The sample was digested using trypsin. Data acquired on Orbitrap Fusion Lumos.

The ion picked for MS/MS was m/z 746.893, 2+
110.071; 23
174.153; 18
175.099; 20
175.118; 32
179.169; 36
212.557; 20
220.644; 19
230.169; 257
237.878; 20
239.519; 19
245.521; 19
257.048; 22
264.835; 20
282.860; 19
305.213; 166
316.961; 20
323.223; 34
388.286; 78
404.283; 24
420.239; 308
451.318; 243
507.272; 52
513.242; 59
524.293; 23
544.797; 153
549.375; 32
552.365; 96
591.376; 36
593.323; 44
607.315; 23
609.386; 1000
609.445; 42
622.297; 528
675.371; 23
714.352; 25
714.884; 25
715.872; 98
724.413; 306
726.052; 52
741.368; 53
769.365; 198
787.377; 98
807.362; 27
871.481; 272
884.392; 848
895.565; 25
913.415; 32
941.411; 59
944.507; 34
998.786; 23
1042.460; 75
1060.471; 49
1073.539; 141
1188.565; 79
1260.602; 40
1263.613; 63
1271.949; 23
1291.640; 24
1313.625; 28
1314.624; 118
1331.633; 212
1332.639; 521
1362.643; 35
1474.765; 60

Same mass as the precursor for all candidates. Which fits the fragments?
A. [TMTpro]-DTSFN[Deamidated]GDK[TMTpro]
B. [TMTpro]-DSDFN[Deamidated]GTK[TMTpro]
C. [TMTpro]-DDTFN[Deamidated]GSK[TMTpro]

The answer is B, [TMTpro]-DSDFN[Deamidated]GTK[TMTpro]. A count of matched b and y ions gives 4 for A, 13 for B and 4 for C.

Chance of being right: 99%
Peak annotations: 305.213: tag ion; 420.239: b1; 451.318: y1; 507.272: b2; 552.365: y2; 591.376: y3-18; 609.386: y3; 622.297: b3; 724.413: y4; 741.368: a4; 769.365: b4; 871.481: y5; 884.392: b5; 913.415: a6; 941.411: b6; 1042.460: b7; 1073.539: y7